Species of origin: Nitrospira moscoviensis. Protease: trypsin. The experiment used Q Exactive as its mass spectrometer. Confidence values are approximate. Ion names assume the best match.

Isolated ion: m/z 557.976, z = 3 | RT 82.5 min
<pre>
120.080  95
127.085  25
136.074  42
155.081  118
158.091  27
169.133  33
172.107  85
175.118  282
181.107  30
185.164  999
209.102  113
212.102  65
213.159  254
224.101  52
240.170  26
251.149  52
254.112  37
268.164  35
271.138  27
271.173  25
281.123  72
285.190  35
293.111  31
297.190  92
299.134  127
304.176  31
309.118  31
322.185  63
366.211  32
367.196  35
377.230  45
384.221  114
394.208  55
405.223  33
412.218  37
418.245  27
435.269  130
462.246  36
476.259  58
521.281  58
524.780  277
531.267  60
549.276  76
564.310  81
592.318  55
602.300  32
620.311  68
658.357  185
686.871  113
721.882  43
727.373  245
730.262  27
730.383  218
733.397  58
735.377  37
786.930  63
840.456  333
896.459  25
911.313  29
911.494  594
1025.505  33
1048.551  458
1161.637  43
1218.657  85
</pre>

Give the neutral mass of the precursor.
1670.906 Da. Working: subtract the proton mass 1.00728 from the m/z, then multiply by 3.

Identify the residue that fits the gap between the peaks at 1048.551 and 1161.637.
Observed difference: 113.086. Matching residue: leucine or isoleucine (L/I). Residue mass: 113.084.

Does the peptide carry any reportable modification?
No modifications to list.

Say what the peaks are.
y1 (175.118); y3 (435.269); y4 (564.310); y5 (727.373); y6 (840.456); y7 (911.494); y8 (1048.551); y8^2 (524.780); y9 (1161.637); y10 (1218.657); y11^2 (658.357); y12^2 (686.871); y13^2 (730.383); y14^2 (786.930); b2 (213.159); y1-17 (158.091); y2-17 (271.173); y3-17 (418.245); y6-17^2 (412.218); a2 (185.164); int GP-28 (127.085); int GP (155.081); int HA-28 (181.107); int HA (209.102); int GPG (212.102); int LH (251.149); int PGL (268.164); int YE (293.111); int SGPG (299.134); int LHA (322.185); int PGLH (405.223); int PGLHA (476.259); imm(F) (120.080); imm(Y) (136.074)

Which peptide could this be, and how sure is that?
* VLSGPGLHAIYEFIR (prob. 99%)

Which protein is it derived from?
Glucokinase (glk, A0A0K2G7X1), residues 213 to 227.